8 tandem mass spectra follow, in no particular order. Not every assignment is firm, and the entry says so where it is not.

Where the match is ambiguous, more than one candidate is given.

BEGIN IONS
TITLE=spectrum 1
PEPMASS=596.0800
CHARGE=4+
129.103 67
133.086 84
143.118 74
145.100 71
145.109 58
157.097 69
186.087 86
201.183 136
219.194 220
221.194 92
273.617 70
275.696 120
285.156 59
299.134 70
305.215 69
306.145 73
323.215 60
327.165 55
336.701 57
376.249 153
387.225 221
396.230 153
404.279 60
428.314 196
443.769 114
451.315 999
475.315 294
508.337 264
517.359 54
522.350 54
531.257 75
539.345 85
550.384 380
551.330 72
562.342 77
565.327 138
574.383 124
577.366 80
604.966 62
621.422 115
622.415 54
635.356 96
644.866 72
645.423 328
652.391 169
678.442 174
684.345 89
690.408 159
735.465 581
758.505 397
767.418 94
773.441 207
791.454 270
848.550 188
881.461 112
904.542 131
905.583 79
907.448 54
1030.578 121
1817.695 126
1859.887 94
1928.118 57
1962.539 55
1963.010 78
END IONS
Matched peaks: none
Peptide call: no reliable match

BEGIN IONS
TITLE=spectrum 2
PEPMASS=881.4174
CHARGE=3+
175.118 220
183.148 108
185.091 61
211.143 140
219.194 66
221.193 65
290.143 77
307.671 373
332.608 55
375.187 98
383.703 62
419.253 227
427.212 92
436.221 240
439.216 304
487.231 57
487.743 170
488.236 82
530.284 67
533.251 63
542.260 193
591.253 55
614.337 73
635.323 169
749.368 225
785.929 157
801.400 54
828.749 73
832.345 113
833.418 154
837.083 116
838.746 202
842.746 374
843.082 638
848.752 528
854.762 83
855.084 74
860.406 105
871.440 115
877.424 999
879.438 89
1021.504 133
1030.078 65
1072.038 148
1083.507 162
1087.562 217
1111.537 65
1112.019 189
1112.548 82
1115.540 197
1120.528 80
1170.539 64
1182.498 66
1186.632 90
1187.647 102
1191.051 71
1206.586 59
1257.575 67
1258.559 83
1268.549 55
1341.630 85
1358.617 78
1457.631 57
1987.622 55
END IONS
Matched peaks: 175.118 y_1 +R, 290.143 y_2 +D, 614.337 y_5 +PAR, 307.671 y_5++, 591.253 y_10++, 419.253 b_1 +[+304.2054]-N, 635.323 b_3 +SE, 749.368 b_4 +N, 877.424 b_5 +Q, 1087.562 b_7 +PL, 1186.632 b_8 +V, 871.440 y_8-H3PO4, 436.221 y_8-H3PO4++, 1083.507 y_10-H3PO4, 542.260 y_10-H3PO4++, 1170.539 y_11-H3PO4, 1257.575 y_12-H3PO4, 1358.617 y_13-H3PO4, 860.406 b_5-NH3, 848.752 precursor-H3PO4+++, 183.148 int PL-CO, 185.091 int SP, 211.143 int PL, 375.187 int VTSS, 1187.647 b_8 M+1, 1258.559 y_12-H3PO4 M+1
Peptide call: [+304.2054]-NSENQPLVTSSPDTSS[+79.9663]PARDR
Est. probability: 0.80
Other contenders: [+304.2054]-NSENQPLVTSSPDTS[+79.9663]SPARDR (0.10); [+304.2054]-NSENQPLVTSSPDT[+79.9663]SSPARDR (0.05)

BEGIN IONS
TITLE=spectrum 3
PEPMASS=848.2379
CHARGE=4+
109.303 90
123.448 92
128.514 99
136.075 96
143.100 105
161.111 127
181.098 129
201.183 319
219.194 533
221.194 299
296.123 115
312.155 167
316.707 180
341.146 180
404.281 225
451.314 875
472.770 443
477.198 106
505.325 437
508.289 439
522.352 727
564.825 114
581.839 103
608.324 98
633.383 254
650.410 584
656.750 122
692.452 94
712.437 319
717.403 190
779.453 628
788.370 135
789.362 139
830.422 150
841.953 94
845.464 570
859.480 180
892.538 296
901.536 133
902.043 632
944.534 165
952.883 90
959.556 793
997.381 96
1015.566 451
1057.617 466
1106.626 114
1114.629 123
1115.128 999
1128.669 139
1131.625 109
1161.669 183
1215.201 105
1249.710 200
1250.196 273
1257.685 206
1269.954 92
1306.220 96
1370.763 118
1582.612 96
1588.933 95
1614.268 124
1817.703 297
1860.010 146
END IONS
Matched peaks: 451.314 y_1 +K[+304.2054], 522.352 y_2 +A, 650.410 y_3 +Q, 779.453 y_4 +E, 892.538 y_5 +L, 1161.669 y_8 +PTA, 1131.625 y_15++, 404.281 b_1 +[+304.2054]-V, 505.325 b_2 +T, 717.403 b_4 +PD, 845.464 b_5 +Q, 944.534 b_6 +V, 1015.566 b_7 +A, 1128.669 b_8 +L, 1257.685 b_9 +E, 1370.763 b_10 +I, 902.043 b_11++ +K[+304.2054], 959.556 b_12++ +D, 1057.617 b_14++ +PV, 1115.128 b_15++ +D, 1249.710 b_18++ +PTA, 1306.220 b_19++ +L, 633.383 y_3-NH3, 1215.201 y_17-NH3++, 1106.626 b_15-NH3++, 312.155 int DPV, 341.146 int PDQ, 1250.196 b_18++ M+1
Peptide call: [+304.2054]-VTPDQVALEIK[+304.2054]DPVDPTALEQAK[+304.2054]
Est. probability: 0.99
Modifications: an iTRAQ 8-plex tag on the N-terminus, an iTRAQ 8-plex tag on K11 and an iTRAQ 8-plex tag on K23

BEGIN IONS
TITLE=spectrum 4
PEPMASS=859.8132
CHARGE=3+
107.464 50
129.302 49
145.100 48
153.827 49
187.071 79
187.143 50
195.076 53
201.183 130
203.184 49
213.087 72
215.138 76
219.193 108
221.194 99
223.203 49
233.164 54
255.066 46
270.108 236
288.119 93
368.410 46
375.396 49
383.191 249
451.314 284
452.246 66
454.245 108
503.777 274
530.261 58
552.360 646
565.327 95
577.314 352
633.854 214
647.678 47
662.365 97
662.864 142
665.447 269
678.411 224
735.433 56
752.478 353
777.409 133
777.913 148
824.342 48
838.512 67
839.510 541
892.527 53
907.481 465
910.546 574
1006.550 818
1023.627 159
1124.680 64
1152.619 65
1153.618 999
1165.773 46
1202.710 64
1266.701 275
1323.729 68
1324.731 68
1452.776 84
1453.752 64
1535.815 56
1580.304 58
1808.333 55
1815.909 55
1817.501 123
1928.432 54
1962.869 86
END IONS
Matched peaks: 451.314 y_1 +K[+304.2054], 552.360 y_2 +T, 665.447 y_3 +L, 752.478 y_4 +S, 839.510 y_5 +S, 910.546 y_6 +A, 1023.627 y_7 +L, 1124.680 y_8 +T, 452.246 b_1 +[+304.2054]-M[+15.9949], 565.327 b_2 +L, 678.411 b_3 +I, 735.433 b_4 +G, 907.481 b_6 +GD, 1006.550 b_7 +V, 1153.618 b_8 +F, 1266.701 b_9 +L, 1323.729 b_10 +G, 1452.776 b_11 +E, 892.527 y_6-H2O, 1202.710 b_9-CH4SO, 1535.815 b_12-H2O, 187.071 int GE, 187.143 int TL-CO, 215.138 int TL, 270.108 int GET-H2O, 288.119 int GET, 1324.731 b_10 M+1
Peptide call: [+304.2054]-M[+15.9949]LIGGDVFLGETLASSLTK[+304.2054] with an M+1 precursor
Est. probability: 0.99
Modifications: an iTRAQ 8-plex tag on the N-terminus, oxidation on M1 and an iTRAQ 8-plex tag on K19

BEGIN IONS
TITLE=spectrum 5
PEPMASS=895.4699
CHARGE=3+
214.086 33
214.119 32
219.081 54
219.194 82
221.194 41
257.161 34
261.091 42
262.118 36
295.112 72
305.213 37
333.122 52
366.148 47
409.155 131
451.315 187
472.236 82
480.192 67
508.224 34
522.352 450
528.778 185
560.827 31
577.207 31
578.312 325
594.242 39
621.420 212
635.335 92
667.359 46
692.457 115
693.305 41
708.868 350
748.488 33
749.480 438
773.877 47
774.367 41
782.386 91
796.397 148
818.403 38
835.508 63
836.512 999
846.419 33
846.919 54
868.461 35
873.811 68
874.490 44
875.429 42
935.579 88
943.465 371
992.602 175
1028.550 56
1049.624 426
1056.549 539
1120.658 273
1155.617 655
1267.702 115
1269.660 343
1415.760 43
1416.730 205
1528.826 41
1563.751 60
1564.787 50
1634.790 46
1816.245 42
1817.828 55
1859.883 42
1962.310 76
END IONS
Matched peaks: 451.315 y_1 +K[+304.2054], 522.352 y_2 +A, 621.420 y_3 +V, 692.457 y_4 +A, 749.480 y_5 +G, 836.512 y_6 +S, 935.579 y_7 +V, 992.602 y_8 +G, 1049.624 y_9 +G, 1120.658 y_10 +A, 560.827 y_10++, 1267.702 y_11 +M[+15.9949], 667.359 b_4, 796.397 b_5 +E, 943.465 b_6 +F, 1056.549 b_7 +L, 1155.617 b_8 +V, 1269.660 b_9 +N, 1416.730 b_10 +F, 1563.751 b_11 +M[+15.9949], 1634.790 b_12 +A, 1028.550 a_7, 873.811 precursor-CH4SO+++, 214.119 int VN, 219.081 int M[+15.9949]A, 262.118 int NF, 295.112 int FM[+15.9949], 333.122 int M[+15.9949]AGG, 366.148 int FM[+15.9949]A, 409.155 int NFM[+15.9949], 480.192 int NFM[+15.9949]A, 508.224 int VNFM[+15.9949], 305.213 tag ion
Peptide call: [+304.2054]-SSSTEFLVNFM[+15.9949]AGGVSGAVAK[+304.2054] with an M+1 precursor
Est. probability: 0.99
Modifications: an iTRAQ 8-plex tag on the N-terminus, oxidation on M11 and an iTRAQ 8-plex tag on K21

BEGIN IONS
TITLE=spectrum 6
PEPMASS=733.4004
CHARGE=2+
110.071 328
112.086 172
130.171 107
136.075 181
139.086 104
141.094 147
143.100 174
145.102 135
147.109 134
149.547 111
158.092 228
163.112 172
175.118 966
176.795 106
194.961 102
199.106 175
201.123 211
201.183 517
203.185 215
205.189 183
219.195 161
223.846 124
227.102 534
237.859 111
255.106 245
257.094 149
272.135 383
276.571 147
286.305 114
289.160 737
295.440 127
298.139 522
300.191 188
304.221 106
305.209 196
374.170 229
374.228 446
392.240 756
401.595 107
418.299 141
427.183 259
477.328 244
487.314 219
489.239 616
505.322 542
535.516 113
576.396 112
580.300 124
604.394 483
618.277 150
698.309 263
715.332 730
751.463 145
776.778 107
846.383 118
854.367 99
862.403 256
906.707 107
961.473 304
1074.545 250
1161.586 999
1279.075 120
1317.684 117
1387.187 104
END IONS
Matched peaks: 175.118 y_1 +R, 289.160 y_2 +N, 489.239 y_4 +AE, 618.277 y_5 +E, 715.332 y_6 +P, 862.403 y_7 +F, 961.473 y_8 +V, 1074.545 y_9 +L, 392.240 b_1 +[+304.2054]-S, 505.322 b_2 +L, 604.394 b_3 +V, 751.463 b_4 +F, 158.092 y_1-NH3, 272.135 y_2-NH3, 698.309 y_6-NH3, 487.314 b_2-H2O, 477.328 a_2, 576.396 a_3, 199.106 int PE-CO, 227.102 int PE, 298.139 int PEA, 374.170 int FPE, 427.183 int PEAE, 112.086 Imm-R-NH3, 305.209 tag ion
Peptide call: [+304.2054]-SLVFPEAENR
Est. probability: 0.99
Modifications: an iTRAQ 8-plex tag on the N-terminus

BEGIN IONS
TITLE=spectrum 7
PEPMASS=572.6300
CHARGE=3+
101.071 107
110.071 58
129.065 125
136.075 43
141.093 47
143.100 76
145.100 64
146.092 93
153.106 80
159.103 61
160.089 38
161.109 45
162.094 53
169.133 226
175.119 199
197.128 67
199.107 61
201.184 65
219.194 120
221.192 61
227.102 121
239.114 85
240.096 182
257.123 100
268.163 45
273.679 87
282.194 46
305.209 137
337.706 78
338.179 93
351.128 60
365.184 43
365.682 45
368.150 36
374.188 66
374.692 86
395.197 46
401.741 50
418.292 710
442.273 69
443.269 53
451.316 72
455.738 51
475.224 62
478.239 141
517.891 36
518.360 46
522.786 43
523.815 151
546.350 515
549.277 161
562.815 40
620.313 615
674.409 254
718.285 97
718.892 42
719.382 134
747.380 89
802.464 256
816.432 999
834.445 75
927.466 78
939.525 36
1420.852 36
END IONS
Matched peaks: none
Peptide call: none found

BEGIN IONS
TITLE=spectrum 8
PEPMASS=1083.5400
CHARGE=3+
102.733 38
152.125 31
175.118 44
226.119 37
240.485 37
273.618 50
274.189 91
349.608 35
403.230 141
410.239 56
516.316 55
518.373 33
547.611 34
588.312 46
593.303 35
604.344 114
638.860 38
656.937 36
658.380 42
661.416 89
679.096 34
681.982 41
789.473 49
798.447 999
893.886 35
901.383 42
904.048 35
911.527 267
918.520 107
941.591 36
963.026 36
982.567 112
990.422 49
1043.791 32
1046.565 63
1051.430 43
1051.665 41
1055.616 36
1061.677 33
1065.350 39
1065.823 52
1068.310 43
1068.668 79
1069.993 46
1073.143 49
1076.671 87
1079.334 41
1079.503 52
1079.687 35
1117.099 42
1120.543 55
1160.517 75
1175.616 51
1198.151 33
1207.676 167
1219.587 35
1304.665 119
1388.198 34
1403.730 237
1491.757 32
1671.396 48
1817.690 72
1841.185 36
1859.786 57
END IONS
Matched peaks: 175.118 y_1 +R, 274.189 y_2 +V, 403.230 y_3 +E, 516.316 y_4 +L, 798.447 y_7 +PNA, 911.527 y_8 +L, 982.567 y_9 +A, 1207.676 y_11 +PQ, 604.344 y_11++, 661.416 b_4, 789.473 b_6 +GA, 918.520 b_7 +E, 1046.565 b_8 +Q, 1175.616 b_9 +E, 1304.665 b_10 +E, 1403.730 b_11 +V, 638.860 y_12-H3PO4++, 226.119 int PQ, 410.239 int PQAL
Peptide call: [+304.2054]-GSVLGAEQEEVGGNQNS[+79.9663]PQALPNALEVR with an M+1 precursor
Est. probability: 0.75
Other contenders: [+304.2054]-GSVLGAEQEEVGGNQN[+0.9840]S[+79.9663]PQALPNALEVR (0.10); [+304.2054]-GSVLGAEQEEVGGN[+0.9840]QNS[+79.9663]PQALPNALEVR (0.10)

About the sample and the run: The sample material stems from Phaeodactylum tricornutum. The instrument in this experiment was LTQ Orbitrap Velos.